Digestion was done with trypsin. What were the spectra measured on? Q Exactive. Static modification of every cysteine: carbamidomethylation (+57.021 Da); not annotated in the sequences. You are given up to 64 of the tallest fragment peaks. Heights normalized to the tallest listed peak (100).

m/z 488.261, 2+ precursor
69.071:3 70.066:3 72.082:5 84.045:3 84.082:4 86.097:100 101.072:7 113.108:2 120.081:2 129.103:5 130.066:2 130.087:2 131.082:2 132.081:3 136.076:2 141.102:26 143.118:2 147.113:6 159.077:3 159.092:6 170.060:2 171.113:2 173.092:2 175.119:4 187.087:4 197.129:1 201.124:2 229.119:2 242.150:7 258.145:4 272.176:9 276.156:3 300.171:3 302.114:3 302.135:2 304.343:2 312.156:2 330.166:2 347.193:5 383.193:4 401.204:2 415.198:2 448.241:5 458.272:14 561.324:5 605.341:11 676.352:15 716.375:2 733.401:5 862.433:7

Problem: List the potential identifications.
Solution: IWDITAEK
Match confidence: confident, 99%

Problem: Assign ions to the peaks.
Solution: 84.05 is immonium E-H2O, 84.08 is immonium K-NH3, 86.10 is immonium L/I, 129.10 is y1-H2O, 130.09 is y1-NH3, 147.11 is y1, 159.09 is immonium W, 173.09 is int. TA, 201.12 is int. DI-CO, 229.12 is int. DI, 258.15 is y2-H2O, 272.18 is a2, 276.16 is y2, 300.17 is b2, 302.11 is int. WD, 302.14 is int. TAE, 330.17 is y3-NH3, 347.19 is y3, 401.20 is int. DITA, 415.20 is b3, 448.24 is y4, 561.32 is y5, 676.35 is y6, 862.43 is y7
Likely co-fragmented peptide: AGLQFPVSR/2 at m/z 487.77, with 175.12 is y1, 242.15 is b3, 458.27 is y4, 605.34 is y5, 733.40 is y6